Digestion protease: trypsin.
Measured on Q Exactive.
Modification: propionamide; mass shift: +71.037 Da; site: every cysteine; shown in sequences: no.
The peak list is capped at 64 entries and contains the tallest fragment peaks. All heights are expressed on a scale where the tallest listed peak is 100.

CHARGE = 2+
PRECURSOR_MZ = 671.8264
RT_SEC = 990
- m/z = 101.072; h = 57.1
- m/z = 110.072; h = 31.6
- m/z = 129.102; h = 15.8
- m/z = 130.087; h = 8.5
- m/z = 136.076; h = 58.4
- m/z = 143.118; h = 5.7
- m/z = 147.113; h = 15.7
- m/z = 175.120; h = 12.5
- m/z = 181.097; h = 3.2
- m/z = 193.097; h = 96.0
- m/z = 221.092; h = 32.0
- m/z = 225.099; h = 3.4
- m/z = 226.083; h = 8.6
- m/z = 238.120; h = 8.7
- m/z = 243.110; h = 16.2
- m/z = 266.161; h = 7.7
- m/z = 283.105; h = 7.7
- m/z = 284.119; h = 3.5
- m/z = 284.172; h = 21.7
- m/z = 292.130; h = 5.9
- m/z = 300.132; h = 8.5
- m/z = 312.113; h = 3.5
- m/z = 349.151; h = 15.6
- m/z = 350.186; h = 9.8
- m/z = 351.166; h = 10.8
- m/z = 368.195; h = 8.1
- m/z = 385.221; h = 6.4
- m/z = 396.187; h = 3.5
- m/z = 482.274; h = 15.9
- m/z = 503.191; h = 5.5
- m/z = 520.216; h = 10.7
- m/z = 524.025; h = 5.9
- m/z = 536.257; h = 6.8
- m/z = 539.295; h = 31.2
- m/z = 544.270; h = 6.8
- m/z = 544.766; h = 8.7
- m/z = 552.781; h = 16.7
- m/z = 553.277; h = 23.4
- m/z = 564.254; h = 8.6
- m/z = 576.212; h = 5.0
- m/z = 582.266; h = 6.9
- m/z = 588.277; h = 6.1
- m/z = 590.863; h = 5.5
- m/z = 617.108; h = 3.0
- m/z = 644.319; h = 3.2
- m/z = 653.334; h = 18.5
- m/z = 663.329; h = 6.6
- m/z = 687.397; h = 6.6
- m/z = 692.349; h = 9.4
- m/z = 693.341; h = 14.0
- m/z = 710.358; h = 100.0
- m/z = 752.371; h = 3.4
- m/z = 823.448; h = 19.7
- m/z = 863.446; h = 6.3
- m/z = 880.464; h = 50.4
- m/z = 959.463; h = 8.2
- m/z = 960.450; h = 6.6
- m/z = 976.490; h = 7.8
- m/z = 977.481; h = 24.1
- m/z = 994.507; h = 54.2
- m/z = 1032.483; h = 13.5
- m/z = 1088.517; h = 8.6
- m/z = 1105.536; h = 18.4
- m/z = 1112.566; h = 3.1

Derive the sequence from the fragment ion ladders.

Precursor (2+) at m/z 671.8264: neutral mass 1341.638 Da.

y series, read from the C-terminus, beginning at water plus a proton (19.018):
y1 147.113: +128.095 = K
y2 284.172: +137.059 = H
y3 385.221: +101.049 = T
y4 482.274: +97.053 = P
y5 539.295: +57.021 = G
y6 653.334: +114.039 = N
y7 710.358: +57.024 = G
y8 823.448: +113.090 = L/I
y9 880.464: +57.016 = G
y10 994.507: +114.043 = N
From the last y ion to the whole peptide (MH+): 348.14 = unidentified residues

The b ions, taken from the N-terminus, build up from a proton (1.007):
b2 221.092: +220.085 = a gap that may be G + Y (this step gives no order)
b3 349.151: +128.059 = Q
b5 520.216: +171.065 = a gap that may be G + N (this step gives no order)

These singly charged ions give only part of the sequence: <220.085>QNGLGNGPTHK. L = Leu or Ile.

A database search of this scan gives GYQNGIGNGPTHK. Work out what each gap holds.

220.085 = GY (calculated 220.085)
The peptide's calculated mass is 1341.643 Da.

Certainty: confident
Marked peaks:
- 101.072: immonium Q
- 110.072: immonium H
- 129.102: y1-H2O
- 130.087: y1-NH3
- 136.076: immonium Y
- 147.113: y1
- 193.097: a2
- 221.092: b2
- 243.110: int QN
- 266.161: y2-H2O
- 284.172: y2
- 292.130: int YQ
- 300.132: int QNG
- 349.151: b3
- 368.195: y3-NH3
- 385.221: y3
- 482.274: y4
- 503.191: b5-NH3
- 520.216: b5
- 539.295: y5
- 552.781: y11-H2O++
- 553.277: y11-NH3++
- 653.334: y6
- 692.349: y7-H2O
- 710.358: y7
- 823.448: y8
- 863.446: y9-NH3
- 880.464: y9
- 976.490: y10-H2O
- 977.481: y10-NH3
- 994.507: y10
- 1105.536: y11-NH3